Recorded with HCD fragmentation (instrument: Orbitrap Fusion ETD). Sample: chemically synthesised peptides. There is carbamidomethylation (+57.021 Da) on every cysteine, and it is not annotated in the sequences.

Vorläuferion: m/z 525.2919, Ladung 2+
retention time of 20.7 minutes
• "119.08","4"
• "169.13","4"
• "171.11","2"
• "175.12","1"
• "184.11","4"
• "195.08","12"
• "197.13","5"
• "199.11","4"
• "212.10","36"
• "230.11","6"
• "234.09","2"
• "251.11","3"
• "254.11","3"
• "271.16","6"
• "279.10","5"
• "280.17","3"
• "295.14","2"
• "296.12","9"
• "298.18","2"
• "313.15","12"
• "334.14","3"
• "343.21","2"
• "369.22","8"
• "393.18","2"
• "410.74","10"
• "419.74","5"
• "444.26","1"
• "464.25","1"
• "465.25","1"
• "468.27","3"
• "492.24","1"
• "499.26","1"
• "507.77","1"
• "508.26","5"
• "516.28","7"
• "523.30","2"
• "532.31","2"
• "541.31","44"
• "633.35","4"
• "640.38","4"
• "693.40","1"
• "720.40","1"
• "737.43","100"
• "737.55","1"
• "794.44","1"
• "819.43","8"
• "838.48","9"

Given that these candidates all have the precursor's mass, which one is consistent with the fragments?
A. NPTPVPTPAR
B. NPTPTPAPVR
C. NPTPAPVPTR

A, i.e. NPTPVPTPAR.

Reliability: 99%
Fragment assignments:
ion	m/z
PV-28 internal	169.13
PT-28 internal	171.11
y(1)	175.12
a(2)	184.11
b(2)-17	195.08
PV internal	197.13
PT internal	199.11
b(2)	212.10
y(5)^2	271.16
TPV-18 internal	280.17
b(3)-18	295.14
b(3)-17	296.12
TPV internal	298.18
b(3)	313.15
y(3)	343.21
y(7)^2	369.22
b(4)-17	393.18
y(8)-18^2	410.74
y(8)^2	419.74
y(4)	444.26
y(9)^2	468.27
b(5)-17	492.24
parent-18^2	516.28
y(5)-18	523.30
y(5)	541.31
y(6)	640.38
y(7)-17	720.40
y(7)	737.43
y(8)	838.48